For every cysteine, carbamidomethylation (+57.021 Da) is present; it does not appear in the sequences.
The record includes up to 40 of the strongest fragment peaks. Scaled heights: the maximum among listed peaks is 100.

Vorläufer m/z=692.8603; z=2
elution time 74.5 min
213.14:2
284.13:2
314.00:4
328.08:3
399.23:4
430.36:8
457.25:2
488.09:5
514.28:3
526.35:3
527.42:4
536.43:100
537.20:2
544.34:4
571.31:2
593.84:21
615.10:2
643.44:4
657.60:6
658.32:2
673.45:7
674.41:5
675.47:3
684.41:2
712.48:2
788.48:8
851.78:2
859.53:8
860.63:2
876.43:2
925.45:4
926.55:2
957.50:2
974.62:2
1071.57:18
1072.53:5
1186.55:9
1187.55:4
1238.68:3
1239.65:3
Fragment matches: 544.34 = y4; 673.45 = y5 +E; 788.48 = y6 +D; 859.53 = y7 +A; 430.36 = y7^2; 974.62 = y8 +D; 1071.57 = y9 +P; 536.43 = y9^2; 1186.55 = y10 +D; 593.84 = y10^2; 643.44 = y11^2 +V; 712.48 = b7; 1238.68 = b11; 957.50 = y8-17; 860.63 = y7+i; 1072.53 = y9+i; 1187.55 = y10+i; 1239.65 = b11+i
Plausible peptides:
- VVDPDADERLQK, probability 99%
Modifications: none | Molecular formula: C58H97N17O22 | Monoisotopic mass: 1383.6994 Da | Precursor mass error: +4.8 ppm | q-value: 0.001 | Cleavage: one end was not made by the enzyme | Order not shown by the fragments: R9-Q11

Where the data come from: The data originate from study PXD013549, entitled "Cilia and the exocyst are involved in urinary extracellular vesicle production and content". Biological source: Canis lupus familiaris. Sample conditions: strain: MDCK; material: extracellular vesicles from conditioned medium; medium: MEM with 5% exosome-depleted FBS; extract: ultracentrifugation pellet, tryptic digest. enzyme=trypsin. Acquired on LTQ Orbitrap Elite. The fragment scans are low resolution (about ±0.5 m/z).